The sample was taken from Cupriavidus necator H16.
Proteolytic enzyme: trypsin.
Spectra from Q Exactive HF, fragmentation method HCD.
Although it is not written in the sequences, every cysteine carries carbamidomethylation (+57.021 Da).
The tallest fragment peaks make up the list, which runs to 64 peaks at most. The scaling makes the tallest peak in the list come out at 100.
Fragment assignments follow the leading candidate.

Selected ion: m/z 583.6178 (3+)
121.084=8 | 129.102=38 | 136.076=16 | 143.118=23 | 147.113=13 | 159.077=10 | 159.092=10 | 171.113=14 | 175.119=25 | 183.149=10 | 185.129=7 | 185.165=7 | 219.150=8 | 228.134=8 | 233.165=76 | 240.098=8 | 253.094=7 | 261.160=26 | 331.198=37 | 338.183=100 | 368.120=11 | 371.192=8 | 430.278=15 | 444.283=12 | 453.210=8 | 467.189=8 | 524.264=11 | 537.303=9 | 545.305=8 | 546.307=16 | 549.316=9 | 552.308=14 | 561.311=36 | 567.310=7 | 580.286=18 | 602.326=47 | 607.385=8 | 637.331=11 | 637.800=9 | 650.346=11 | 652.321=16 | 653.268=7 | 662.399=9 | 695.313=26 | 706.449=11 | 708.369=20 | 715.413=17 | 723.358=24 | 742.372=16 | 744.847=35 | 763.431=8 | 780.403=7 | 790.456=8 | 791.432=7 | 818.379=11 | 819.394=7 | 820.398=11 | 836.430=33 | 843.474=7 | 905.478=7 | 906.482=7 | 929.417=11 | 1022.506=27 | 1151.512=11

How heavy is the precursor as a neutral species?
Neutral mass: 1747.832 Da; formula: (m/z − 1.00728) × 3.

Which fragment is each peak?
175.12 [y1], 338.18 [y2], 453.21 [y3], 637.33 [y5], 708.37 [y6], 836.43 [y7], 1022.51 [y8], 580.29 [y9 2+], 637.80 [y10 2+], 695.31 [y11 2+], 744.85 [y12 2+], 818.38 [y13 2+], 261.16 [b2], 819.39 [y7-NH3], 233.17 [a2], 185.13 [internal AI], 253.09 [internal DH], 368.12 [internal N(deam)DH], 371.19 [internal AAID], 467.19 [internal VN(deam)DH], 136.08 [imm(Y)], 159.09 [imm(W)]

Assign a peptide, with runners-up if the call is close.
1. LFVN(deam)DHWQAAIDYR: high, 99%

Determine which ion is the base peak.
The ion y2 accounts for m/z 338.183: the last 2 residues (YR), charge 1+.

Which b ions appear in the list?
b2.

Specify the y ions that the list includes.
y1, y2, y3, y5, y6, y7, y8, y9, y10, y11, y12 and y13.

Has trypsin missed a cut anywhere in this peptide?
There are none.